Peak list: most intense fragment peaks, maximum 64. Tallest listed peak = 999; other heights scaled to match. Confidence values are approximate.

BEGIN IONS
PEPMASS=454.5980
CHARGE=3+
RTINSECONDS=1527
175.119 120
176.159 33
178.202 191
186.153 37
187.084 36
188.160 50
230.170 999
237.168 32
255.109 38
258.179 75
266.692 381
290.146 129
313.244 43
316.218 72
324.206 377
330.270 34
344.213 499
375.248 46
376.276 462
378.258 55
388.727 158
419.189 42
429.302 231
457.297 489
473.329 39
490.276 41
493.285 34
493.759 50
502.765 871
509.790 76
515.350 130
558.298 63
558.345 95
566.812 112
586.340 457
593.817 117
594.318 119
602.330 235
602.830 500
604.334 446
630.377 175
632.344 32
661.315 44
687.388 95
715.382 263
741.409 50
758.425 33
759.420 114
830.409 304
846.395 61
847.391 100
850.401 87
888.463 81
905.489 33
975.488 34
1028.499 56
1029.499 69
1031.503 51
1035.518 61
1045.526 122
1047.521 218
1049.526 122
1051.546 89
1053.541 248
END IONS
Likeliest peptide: [+229.1629]-NIEEDRK[+229.1629] (secure, 99%)
Intensity explained: 53%
Cleavages seen: 6 of 6
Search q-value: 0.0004
Protein: Cullin-1 (Cul1, Q9WTX6)
Neutral mass: 1360.772 Da
Residues whose order the peaks leave open: none
Assignments: 376.276 = y1; 266.692 = y2^2+; 324.206 = y3^2+; 388.727 = y4^2+; 905.489 = y5; 509.790 = y6^2+; 344.213 = b1; 457.297 = b2; 586.340 = b3; 715.382 = b4; 830.409 = b5; 493.759 = b6^2+; 515.350 = y2-NH3; 258.179 = y2-NH3^2+; 630.377 = y3-NH3; 759.420 = y4-NH3; 888.463 = y5-NH3; 316.218 = a1; 429.302 = a2; 558.345 = a3; 687.388 = a4; 230.170 = tag ion

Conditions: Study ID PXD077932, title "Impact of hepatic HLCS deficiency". The sample was sourced from Mus musculus. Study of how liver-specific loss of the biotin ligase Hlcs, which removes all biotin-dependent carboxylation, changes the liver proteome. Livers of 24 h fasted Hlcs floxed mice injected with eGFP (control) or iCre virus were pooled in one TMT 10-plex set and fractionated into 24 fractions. Sample conditions: run type: fraction series; material: liver; genotype: Hlcs floxed; time: 24 h fasted; tmt mix: eGFP-injected control and iCre-injected Hlcs liver knockout; fraction: 21. enzyme=trypsin. Instrument = Orbitrap Fusion Lumos; fragmentation = HCD.